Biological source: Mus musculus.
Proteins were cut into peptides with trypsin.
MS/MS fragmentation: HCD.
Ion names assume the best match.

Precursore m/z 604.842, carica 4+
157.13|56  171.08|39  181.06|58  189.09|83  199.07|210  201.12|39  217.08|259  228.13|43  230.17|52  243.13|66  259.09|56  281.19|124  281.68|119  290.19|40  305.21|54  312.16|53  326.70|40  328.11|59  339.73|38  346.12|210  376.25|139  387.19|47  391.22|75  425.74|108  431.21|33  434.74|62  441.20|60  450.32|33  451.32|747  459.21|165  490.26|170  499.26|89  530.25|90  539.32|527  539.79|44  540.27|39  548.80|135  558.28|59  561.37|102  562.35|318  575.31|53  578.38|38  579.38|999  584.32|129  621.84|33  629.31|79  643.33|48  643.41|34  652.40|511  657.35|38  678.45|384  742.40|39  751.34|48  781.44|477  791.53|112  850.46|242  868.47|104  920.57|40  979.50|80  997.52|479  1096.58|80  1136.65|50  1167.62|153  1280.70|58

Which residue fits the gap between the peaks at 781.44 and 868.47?
Measured gap 87.03 versus residue mass 87.03: a match to serine (S).

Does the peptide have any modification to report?
Yes. Present: a TMTpro tag on the N-terminus and a TMTpro tag on K16.

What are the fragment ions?
m/z 451.32: y1
m/z 579.38: y2
m/z 290.19: y2(2+)
m/z 678.45: y3
m/z 339.73: y3(2+)
m/z 791.53: y4
m/z 920.57: y5
m/z 1136.65: y7
m/z 376.25: b1
m/z 539.32: b2
m/z 652.40: b3
m/z 781.44: b4
m/z 868.47: b5
m/z 997.52: b6
m/z 1096.58: b7
m/z 1167.62: b8
m/z 1280.70: b9
m/z 561.37: y2-H2O
m/z 562.35: y2-NH3
m/z 281.68: y2-NH3(2+)
m/z 850.46: b5-H2O
m/z 979.50: b6-H2O
m/z 189.09: int. ES-CO
m/z 199.07: int. ES-H2O
m/z 201.12: int. IS
m/z 217.08: int. ES
m/z 228.13: int. VQ
m/z 243.13: int. LE
m/z 259.09: int. EE
m/z 328.11: int. ESE-H2O
m/z 346.12: int. ESE
m/z 387.19: int. SEVA
m/z 459.21: int. LESE
m/z 305.21: tag ion

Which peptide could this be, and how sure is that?
* (+304.21)-AYLESEVAISEELVQK(+304.21), 99%

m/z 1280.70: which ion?
The ion observed at m/z 1280.70 is b9. It represents the first 9 residues (AYLESEVAI), charge 1+.

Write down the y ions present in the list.
y1, y2, y3, y4, y5 and y7.

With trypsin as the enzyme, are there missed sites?
Missed sites: 0.

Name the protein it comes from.
Reticulon-4 (Rtn4, Q99P72), residues 1045 to 1060.